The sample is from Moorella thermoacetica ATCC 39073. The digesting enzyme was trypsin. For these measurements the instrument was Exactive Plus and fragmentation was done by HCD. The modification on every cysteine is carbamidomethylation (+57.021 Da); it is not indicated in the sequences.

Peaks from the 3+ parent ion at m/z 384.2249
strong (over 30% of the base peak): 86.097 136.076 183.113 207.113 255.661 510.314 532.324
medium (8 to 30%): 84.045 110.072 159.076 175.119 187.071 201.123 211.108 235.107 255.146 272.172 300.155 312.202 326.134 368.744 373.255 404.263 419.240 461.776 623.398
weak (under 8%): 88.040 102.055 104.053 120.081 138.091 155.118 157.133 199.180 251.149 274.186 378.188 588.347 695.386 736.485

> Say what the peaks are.
y1 +R = 175.119, y2 +V = 274.186, y3 +V = 373.255, y4 +H = 510.314, y4++ = 255.661, y5 +I = 623.398, y5++ = 312.202, y6 +L = 736.485, y6++ = 368.744, y7++ +A = 404.263, y8++ +D = 461.776, b2-H2O = 211.108, b3-H2O = 326.134, a1 = 102.055, a2 = 201.123, int DA-CO = 159.076, int DA = 187.071, int IH = 251.149, int DAL = 300.155, Imm-E-H2O = 84.045, Imm-L/I = 86.097, Imm-D = 88.040, Imm-H = 110.072

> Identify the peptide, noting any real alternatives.
EVDALIHVVR, 0.99

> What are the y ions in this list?
y1, y2, y3, y4, y5, y6, y7 and y8.

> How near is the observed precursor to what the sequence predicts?
Theoretical m/z = 384.2241, thus error = +2.0 ppm.